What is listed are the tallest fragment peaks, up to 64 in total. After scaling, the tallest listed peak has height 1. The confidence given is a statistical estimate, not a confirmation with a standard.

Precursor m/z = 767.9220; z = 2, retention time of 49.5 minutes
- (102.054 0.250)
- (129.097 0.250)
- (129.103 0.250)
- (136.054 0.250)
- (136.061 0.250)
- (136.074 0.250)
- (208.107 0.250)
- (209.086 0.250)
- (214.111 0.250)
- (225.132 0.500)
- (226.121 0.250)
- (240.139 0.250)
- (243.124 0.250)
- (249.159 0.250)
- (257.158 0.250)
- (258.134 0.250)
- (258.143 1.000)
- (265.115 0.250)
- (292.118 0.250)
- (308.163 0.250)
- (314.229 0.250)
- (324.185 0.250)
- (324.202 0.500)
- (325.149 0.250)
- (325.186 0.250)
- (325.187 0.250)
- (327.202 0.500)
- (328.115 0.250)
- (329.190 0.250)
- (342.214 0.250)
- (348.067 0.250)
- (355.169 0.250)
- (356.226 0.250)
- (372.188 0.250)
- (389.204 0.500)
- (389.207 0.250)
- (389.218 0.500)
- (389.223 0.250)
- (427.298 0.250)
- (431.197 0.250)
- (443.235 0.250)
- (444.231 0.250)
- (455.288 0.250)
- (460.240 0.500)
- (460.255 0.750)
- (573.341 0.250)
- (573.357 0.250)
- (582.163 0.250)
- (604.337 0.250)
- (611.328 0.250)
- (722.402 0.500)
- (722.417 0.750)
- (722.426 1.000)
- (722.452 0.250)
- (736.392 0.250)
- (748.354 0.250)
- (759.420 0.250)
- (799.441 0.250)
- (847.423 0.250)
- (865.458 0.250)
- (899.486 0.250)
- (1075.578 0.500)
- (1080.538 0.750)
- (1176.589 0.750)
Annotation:
  389.218 y3 +NQK
  460.255 y4 +A
  573.341 y5 +I
  736.392 y6 +Y
  865.458 y7 +E
  1080.538 y9 +SQ
  342.214 b3 +KNV
  799.441 b7
  1075.578 b9 +YI
  129.103 y1-H2O
  258.143 y2-NH3
  372.188 y3-NH3
  443.235 y4-NH3
  847.423 y7-H2O
  1176.589 y10-NH3
  225.132 b2-H2O
  226.121 b2-NH3
  324.202 b3-H2O
  325.187 b3-NH3
  759.420 p-NH3++
  136.074 imm. Y
First choice: KNVLSQEYIANQK
Estimated probability: 99%
Mods: none
Share of listed intensity explained: 40%
Cleavages seen: 7 of 12
From protein: Uncharacterized protein (CHLRE_01g011000v5, A8HP90)
Taxon: Chlamydomonas reinhardtii
Measured neutral mass: 1533.829 Da

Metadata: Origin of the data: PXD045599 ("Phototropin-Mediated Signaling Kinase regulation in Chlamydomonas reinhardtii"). Sample from Chlamydomonas reinhardtii. Phosphoproteomics of Chlamydomonas reinhardtii wild type and phototropin mutant cells to find kinases in the phototropin signaling pathway. Cells were dark acclimated and then exposed to blue light. The digestion used trypsin. Data were collected on TripleTOF 5600.